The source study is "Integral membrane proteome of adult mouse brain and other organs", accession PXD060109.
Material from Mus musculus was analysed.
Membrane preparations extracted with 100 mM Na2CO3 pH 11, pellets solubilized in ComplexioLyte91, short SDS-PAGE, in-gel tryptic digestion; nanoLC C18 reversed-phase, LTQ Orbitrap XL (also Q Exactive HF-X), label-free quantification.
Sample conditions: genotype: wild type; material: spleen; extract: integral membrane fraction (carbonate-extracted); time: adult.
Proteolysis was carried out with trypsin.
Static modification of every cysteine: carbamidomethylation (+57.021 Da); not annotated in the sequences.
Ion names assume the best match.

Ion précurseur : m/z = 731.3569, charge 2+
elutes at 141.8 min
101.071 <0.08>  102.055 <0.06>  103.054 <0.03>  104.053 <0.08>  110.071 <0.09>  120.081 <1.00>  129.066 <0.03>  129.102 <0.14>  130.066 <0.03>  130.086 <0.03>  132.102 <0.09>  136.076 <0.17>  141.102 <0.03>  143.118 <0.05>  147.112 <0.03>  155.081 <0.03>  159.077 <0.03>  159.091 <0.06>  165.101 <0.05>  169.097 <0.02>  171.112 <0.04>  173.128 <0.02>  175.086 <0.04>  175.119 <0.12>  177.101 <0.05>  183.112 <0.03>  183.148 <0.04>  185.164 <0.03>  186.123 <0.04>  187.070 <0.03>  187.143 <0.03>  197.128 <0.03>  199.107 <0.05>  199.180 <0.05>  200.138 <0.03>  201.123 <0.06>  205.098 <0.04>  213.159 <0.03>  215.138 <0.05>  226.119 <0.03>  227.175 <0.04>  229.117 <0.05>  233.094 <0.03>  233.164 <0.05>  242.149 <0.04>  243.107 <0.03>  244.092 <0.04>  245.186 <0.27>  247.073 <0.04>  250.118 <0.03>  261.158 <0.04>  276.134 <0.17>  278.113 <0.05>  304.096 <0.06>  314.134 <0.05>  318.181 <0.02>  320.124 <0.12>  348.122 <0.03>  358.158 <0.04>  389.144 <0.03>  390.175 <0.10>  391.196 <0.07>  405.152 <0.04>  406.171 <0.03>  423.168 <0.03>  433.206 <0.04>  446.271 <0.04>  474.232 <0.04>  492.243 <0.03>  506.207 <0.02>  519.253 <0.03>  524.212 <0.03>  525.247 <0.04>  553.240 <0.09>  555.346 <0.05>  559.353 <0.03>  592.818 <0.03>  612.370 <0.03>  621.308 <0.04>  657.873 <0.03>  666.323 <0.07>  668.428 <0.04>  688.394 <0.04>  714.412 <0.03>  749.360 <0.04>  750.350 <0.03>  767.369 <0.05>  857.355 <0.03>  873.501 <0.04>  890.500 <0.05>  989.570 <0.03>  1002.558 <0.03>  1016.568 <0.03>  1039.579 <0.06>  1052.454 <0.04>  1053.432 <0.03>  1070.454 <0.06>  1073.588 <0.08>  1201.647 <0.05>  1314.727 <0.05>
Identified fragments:
ion	m/z
y1	132.102
y2	245.186
b2	276.134
b3	390.175
b4	553.240
b5	666.323
b6	767.369
b9	1070.454
y2-H2O	227.175
b6-H2O	749.360
b6-NH3	750.350
b9-H2O	1052.454
b9-NH3	1053.432
a4	525.247
int(MDG)	304.096
int(GFL)	318.181
int(DGF)	320.124
int(TMD)	348.122
int(NYL)	391.196
int(QNY)	406.171
int(DGFL)	433.206
int(NYLT)	492.243
int(QNYL)	519.253
immonium Q	101.071
immonium M	104.053
immonium F	120.081
immonium Y	136.076
Likeliest peptide: FQNYLTMDGFLL (confidence 99%)
Monoisotopic mass: 1460.7010 Da
Mass error: -1.2 ppm
Bonds covered: 8 of 11
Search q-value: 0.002
Protein: Protein disulfide-isomerase TMX3 (Tmx3, Q8BXZ1)
Residues: 231-242
Cleavage: one end was not made by the enzyme
Order not shown by the fragments: F1-Q2, M7-G9